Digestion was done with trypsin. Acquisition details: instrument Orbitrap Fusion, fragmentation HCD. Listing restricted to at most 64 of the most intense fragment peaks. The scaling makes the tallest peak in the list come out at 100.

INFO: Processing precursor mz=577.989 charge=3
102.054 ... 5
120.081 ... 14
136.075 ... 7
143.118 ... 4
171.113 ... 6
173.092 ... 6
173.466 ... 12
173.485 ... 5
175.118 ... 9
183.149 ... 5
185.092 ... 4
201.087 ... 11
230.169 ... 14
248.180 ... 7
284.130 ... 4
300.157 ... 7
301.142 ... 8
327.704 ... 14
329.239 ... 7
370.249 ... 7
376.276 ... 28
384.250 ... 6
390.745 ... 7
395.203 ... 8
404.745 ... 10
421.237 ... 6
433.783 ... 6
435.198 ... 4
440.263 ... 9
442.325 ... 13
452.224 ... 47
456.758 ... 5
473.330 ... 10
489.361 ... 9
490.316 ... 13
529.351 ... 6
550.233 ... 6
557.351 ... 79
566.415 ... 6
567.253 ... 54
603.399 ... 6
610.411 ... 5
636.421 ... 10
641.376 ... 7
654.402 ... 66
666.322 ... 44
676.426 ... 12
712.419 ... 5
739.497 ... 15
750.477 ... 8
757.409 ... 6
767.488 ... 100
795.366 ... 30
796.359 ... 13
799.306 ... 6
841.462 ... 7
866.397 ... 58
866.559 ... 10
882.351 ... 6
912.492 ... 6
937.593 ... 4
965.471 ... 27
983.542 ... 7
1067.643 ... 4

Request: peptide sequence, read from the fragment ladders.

A precursor at m/z 577.989 with charge 3+ means a neutral mass of 1730.945 Da.

y ladder from the C-terminus, baseline water + proton = 19.018:
y1 175.118: +156.100 = R
y3 395.203: +220.085 = maybe G + Y; order not shown
y4 452.224: +57.021 = G
y5 567.253: +115.029 = a gap consistent with D
y6 666.322: +99.069 = V
y7 795.366: +129.044 = E
y8 866.397: +71.031 = A
y9 965.471: +99.074 = V
End of the y ladder to MH+: 766.48 = a stretch of undetermined residues

Reading the b ions from the N-terminus, with a proton (1.007) as the start:
b1 329.239: +328.232 = V with the terminal +229.16
b2 442.325: +113.086 = L/I
b3 557.351: +115.026 = D
b4 654.402: +97.051 = P
b5 767.488: +113.086 = L/I
b6 866.559: +99.071 = V
b7 937.593: +71.034 = A

That gives [TMT6plex]-VLDPLVAEV[gap 115.029]G[gap 220.085]R; these steps do not settle the rest. I and L are not distinguished.

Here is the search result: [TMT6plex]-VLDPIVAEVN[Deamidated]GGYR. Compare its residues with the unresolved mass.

The gap of 115.029 is N[Deamidated], calculated 115.027.
The gap of 220.085 is GY, calculated 220.085.
The whole peptide comes to 1730.941 Da, against 1730.945 measured.

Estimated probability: 99%
Assigned peaks: {"imm E": 102.054, "imm Y": 136.075, "int VA-CO": 143.118, "int VA": 171.113, "int AE-CO": 173.092, "y1": 175.118, "int AE": 201.087, "whole tag": 230.169, "y5 2+": 284.130, "int VAE": 300.157, "b1": 329.239, "y3": 395.203, "y4-NH3": 435.198, "b2": 442.325, "y4": 452.224, "a3": 529.351, "b3": 557.351, "y5": 567.253, "b4": 654.402, "y6": 666.322, "a5": 739.497, "b5": 767.488, "y7": 795.366, "y8": 866.397, "b6": 866.559, "b7": 937.593, "y9": 965.471}